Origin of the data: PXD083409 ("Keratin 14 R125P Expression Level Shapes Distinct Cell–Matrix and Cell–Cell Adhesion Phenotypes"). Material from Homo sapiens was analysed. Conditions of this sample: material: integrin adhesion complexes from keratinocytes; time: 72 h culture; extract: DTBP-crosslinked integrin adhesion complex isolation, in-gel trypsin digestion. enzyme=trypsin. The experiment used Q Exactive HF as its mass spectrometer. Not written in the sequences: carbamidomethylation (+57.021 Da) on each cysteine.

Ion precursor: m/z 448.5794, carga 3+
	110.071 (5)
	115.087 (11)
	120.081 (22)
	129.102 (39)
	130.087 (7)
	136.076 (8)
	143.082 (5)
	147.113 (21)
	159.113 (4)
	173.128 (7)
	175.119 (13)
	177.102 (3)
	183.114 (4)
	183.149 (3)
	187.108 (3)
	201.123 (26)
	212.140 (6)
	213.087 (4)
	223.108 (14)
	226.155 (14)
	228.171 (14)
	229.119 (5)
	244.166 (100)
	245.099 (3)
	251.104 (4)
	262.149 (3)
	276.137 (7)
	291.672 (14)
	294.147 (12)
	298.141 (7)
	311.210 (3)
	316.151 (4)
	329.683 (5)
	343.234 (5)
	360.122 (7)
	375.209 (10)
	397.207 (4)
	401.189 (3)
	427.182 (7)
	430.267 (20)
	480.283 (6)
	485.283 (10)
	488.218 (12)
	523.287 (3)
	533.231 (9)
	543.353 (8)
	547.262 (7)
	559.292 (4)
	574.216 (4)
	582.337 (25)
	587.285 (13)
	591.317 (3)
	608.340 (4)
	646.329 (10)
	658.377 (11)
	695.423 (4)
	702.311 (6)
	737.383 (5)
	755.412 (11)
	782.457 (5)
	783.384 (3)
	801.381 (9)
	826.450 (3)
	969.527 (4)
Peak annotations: 147.113 y1 +K, 244.166 y2 +P, 343.234 y3 +V, 430.267 y4 +S, 543.353 y5 +I, 658.377 y6 +D, 969.527 y9 +PDV, 228.171 b2 +VK, 375.209 b3 +M[Oxidation], 587.285 b5 +PD, 294.147 b5++, 801.381 b7 +VD, 129.102 y1-H2O, 130.087 y1-NH3, 226.155 y2-H2O, 311.210 b3-CH4SO, 523.287 b5-CH4SO, 737.383 b7-CH4SO, 559.292 a5, 298.141 int. DIS-H2O, 316.151 int. DIS, 360.122 int. M[Oxidation]PD, 427.182 int. PDVD, 488.218 int. KM[Oxidation]PD
Leading candidate: VKM[Oxidation]PDVDISVPK
Assignment confidence: firm
Error: -0.2 ppm; Share of listed intensity explained: 53%; Bond coverage: 9 of 11; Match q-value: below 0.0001; Protein's organism: Homo sapiens; Measured neutral mass: 1342.716 Da; Residues whose order the peaks leave open: V1-K2, P4-D5